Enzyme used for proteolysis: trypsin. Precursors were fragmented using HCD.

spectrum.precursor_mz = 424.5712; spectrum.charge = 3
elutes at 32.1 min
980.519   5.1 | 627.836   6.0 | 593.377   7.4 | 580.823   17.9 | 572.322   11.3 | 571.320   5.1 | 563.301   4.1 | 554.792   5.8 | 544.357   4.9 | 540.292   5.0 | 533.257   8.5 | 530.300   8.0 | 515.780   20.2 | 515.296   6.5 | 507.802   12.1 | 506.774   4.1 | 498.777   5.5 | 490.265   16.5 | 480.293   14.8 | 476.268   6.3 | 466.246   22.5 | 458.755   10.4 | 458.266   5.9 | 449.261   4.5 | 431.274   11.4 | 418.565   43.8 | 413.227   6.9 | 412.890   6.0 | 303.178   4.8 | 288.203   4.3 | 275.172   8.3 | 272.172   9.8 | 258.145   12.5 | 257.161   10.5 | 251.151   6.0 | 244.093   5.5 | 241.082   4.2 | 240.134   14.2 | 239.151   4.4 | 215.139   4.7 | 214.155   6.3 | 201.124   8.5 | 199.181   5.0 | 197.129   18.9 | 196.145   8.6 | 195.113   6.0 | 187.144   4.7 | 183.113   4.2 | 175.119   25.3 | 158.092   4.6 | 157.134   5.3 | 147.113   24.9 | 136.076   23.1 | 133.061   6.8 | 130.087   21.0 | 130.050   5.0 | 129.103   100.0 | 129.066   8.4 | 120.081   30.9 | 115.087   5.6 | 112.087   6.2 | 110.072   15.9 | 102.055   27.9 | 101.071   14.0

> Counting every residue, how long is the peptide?
10 amino acid residues.

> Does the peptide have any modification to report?
No reportable modification.

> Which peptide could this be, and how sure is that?
QLVRLEEEQK
Assignment confidence: 99%

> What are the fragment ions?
{"y1-H2O": 129.103, "prec-H2O(3+)": 418.565, "Imm-E": 102.055, "y1": 147.113, "y7(2+)": 466.246, "y1-NH3": 130.087, "y8(2+)": 515.780, "b8-H2O(2+)": 490.265, "b4-NH3": 480.293, "a1": 101.071, "y2-NH3": 258.145, "y9(2+)": 572.322, "y2-H2O": 257.161, "y4": 533.257, "y2": 275.172, "b5-NH3": 593.377, "a2": 214.155, "Imm-R-NH3": 112.087, "b9-NH3(2+)": 554.792, "y8-H2O(2+)": 506.774, "b9(2+)": 563.301}